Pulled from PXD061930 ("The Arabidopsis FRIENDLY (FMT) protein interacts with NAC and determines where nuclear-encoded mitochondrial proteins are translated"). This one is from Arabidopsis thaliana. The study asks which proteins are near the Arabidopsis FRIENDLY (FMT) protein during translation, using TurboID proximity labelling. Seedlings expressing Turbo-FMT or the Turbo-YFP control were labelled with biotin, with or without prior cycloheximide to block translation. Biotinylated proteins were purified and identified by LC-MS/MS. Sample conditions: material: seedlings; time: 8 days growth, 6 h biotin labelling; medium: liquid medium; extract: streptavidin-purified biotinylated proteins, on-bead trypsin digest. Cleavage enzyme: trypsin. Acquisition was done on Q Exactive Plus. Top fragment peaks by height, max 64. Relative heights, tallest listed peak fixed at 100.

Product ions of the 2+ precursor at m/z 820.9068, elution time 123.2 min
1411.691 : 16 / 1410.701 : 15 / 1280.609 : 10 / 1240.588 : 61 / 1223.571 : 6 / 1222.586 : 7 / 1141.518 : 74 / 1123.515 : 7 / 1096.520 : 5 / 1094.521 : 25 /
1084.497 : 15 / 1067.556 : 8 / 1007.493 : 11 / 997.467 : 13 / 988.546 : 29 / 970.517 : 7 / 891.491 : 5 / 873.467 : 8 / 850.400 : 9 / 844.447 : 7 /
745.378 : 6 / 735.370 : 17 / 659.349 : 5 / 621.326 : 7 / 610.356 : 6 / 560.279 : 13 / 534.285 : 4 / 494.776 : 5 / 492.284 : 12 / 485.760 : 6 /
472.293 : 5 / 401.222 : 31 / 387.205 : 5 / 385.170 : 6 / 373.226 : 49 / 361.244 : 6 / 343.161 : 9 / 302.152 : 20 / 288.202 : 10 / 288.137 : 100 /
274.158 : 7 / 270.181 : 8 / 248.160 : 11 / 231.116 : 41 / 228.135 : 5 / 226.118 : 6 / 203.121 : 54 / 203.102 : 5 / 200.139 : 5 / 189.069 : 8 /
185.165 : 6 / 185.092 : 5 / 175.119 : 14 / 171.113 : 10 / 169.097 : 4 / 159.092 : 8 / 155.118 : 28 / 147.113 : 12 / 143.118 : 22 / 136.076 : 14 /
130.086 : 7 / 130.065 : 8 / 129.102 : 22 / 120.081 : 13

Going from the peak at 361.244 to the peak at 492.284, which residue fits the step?
Delta = 131.040; match: methionine (M) (residue mass 131.040).

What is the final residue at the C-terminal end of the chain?
K, lysine.

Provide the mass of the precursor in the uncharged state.
By the relation M = (m/z − 1.00728) × 2, M is 1639.799 Da.

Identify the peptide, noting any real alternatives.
{"VMGIVGSFDNEMLTK": "99%"}

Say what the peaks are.
| m/z | ion |
|---|---|
| 147.11 | y(1) |
| 248.16 | y(2) |
| 361.24 | y(3) |
| 492.28 | y(4) |
| 621.33 | y(5) |
| 735.37 | y(6) |
| 850.40 | y(7) |
| 997.47 | y(8) |
| 1084.50 | y(9) |
| 1141.52 | y(10) |
| 1240.59 | y(11) |
| 1410.70 | y(13) |
| 231.12 | b(2) |
| 288.14 | b(3) |
| 401.22 | b(4) |
| 129.10 | y(1)-H2O |
| 130.09 | y(1)-NH3 |
| 1123.52 | y(10)-H2O |
| 1222.59 | y(11)-H2O |
| 1223.57 | y(11)-NH3 |
| 203.12 | a(2) |
| 373.23 | a(4) |
| 143.12 | int GI-CO |
| 171.11 | int GI |
| 189.07 | int MG |
| 270.18 | int GIV |
| 302.15 | int MGI |
| 120.08 | imm F |

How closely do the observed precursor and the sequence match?
The calculated m/z comes out at 820.9048, for an error of +2.5 ppm.

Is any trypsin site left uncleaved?
None present.

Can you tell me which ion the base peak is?
The peak at m/z 288.137 is the ion b(3), which here means the first 3 residues (VMG), charge 1+.